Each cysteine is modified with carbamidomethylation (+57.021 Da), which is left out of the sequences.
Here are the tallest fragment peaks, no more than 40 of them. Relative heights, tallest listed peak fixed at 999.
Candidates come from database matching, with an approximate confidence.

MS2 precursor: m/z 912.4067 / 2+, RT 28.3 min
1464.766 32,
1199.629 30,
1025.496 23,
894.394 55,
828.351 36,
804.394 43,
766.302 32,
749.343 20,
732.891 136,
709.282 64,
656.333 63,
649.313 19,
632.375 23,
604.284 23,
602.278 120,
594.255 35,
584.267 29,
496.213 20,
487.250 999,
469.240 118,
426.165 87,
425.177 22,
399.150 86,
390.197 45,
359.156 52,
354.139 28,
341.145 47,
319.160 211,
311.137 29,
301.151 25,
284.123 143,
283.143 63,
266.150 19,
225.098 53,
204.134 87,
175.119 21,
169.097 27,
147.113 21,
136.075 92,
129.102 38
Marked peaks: y7-NH3 894.394 | b2 225.098 | y3 390.197 | y1-H2O 129.102 | b3 354.139 | b4 425.177 | y1 147.113 | b5 496.213
Matches:
* SHEAAAAM[Oxidation]QMFKDENK | 55%
* SHEAAAAMQM[Oxidation]FKDENK | 35%
These differ only in where the modification sits.
Source protein: Synaptonemal complex central element protein 1 (Syce1, Q9D495) | Protein positions: 235-250 | Taxon: Mus musculus | Observed mass: 1822.799 Da

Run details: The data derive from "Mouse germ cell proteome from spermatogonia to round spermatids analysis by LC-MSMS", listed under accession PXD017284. Sample from Mus musculus. Sample conditions: material: male germ cells; time: round spermatids; fraction: fraction 1. Proteins were proteolysed with trypsin. Mass spectrometer Q Exactive HF, fragmentation HCD.